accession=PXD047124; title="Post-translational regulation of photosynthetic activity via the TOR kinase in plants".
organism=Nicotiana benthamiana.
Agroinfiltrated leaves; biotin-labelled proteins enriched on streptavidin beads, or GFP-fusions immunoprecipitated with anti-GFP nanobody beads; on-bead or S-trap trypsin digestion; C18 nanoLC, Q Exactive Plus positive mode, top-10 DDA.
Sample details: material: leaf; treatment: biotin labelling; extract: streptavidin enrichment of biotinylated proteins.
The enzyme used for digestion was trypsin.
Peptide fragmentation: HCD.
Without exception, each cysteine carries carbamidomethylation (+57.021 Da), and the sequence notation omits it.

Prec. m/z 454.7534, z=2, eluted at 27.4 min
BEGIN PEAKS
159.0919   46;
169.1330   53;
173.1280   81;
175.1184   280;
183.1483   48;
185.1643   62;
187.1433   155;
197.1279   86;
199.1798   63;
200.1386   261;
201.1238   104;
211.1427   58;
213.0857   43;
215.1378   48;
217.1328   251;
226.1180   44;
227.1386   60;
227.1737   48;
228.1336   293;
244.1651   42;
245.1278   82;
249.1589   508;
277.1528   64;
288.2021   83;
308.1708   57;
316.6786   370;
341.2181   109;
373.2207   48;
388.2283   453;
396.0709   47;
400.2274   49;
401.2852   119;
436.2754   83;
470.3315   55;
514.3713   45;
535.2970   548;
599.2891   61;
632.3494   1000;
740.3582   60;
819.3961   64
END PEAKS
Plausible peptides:
1. YLPFGVGR (very strong)
Modified residues: none
Formula: C44H65N11O10
Calculated mass: 907.4916 Da
Matched intensity: 62%
Cleavages seen: 5 of 7
Annotation: 175.1184 is y1, 388.2283 is y4, 535.2970 is y5, 632.3494 is y6, 316.6786 is y6++, 373.2207 is y7++, 277.1528 is b2, 249.1589 is a2, 183.1483 is internal-LP-CO, 211.1427 is internal-LP, 217.1328 is internal-PF-CO, 245.1278 is internal-PF